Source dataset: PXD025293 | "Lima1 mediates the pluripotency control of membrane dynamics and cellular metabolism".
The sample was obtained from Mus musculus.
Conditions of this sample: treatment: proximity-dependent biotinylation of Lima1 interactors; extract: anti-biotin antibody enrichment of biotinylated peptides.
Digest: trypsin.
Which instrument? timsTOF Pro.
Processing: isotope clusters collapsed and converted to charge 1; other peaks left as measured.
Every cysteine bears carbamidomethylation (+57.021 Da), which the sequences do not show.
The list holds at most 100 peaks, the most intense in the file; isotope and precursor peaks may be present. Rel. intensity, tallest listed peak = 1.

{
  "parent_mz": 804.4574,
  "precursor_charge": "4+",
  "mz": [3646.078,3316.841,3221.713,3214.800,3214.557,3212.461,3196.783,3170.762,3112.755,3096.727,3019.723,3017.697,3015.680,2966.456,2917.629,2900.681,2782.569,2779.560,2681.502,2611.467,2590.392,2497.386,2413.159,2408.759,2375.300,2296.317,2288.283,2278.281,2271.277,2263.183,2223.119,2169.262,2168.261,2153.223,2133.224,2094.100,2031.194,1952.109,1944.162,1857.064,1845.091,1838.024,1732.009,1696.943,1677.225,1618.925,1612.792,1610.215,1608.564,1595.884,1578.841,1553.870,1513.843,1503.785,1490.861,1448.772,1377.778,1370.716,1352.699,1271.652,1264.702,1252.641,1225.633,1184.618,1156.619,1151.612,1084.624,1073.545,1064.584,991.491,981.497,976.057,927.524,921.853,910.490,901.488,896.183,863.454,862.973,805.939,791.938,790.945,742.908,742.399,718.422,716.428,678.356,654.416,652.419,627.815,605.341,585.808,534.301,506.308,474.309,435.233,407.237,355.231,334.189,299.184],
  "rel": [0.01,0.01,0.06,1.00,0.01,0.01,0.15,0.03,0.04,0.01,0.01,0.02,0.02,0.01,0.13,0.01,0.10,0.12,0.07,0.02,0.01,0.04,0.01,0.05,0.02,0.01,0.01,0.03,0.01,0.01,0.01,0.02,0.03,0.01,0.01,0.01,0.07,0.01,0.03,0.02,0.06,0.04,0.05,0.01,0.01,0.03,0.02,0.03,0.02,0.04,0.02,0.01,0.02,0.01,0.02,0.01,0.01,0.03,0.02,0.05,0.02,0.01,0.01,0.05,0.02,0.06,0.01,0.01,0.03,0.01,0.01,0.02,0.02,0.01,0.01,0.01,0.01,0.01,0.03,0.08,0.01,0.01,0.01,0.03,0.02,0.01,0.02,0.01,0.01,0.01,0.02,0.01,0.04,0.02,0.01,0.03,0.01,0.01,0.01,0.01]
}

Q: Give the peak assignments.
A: [(3214.80, "precursor"), (2917.63, "y26"), (2031.19, "y18"), (2681.50, "y24"), (1151.61, "y10"), (1845.09, "y16"), (1184.62, "b11"), (1732.01, "y15"), (1271.65, "b12"), (1838.02, "b17"), (534.30, "b5"), (2497.39, "y22"), (435.23, "b4"), (1618.93, "y14"), (1064.58, "y9"), (862.97, "b16++"), (2168.26, "y19"), (1944.16, "y17"), (1370.72, "b13"), (742.40, "b14++"), (2278.28, "y20-H2O"), (1264.70, "y11"), (718.42, "b7"), (1156.62, "a11"), (605.34, "b6"), (1352.70, "b13-H2O"), (1490.86, "y13"), (976.06, "b18++"), (927.52, "y8"), (506.31, "a5"), (2169.26, "y19 13C"), (1377.78, "y12"), (716.43, "y6"), (1084.62, "y19++"), (2288.28, "b21"), (407.24, "a4"), (627.82, "b12-NH3++"), (901.49, "b9-H2O"), (355.23, "int(IIQ)"), (910.49, "y8-NH3"), (3096.73, "y28-NH3"), (334.19, "int(PVH)"), (2133.22, "b20-H2O"), (2296.32, "y20")]

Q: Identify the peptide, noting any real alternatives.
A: TPVHVAISNQHSVIIQLLISHPNIELSVR - 99%

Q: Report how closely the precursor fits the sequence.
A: The calculated m/z equals 804.4569; accordingly, the error equals +0.6 ppm.

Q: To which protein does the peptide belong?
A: Rabankyrin-5 (Ankfy1, Q810B6), residues 805 to 833.

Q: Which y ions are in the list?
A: y6, y8, y9, y10, y11, y12, y13, y14, y15, y16, y17, y18, y19, y20, y22, y24 and y26.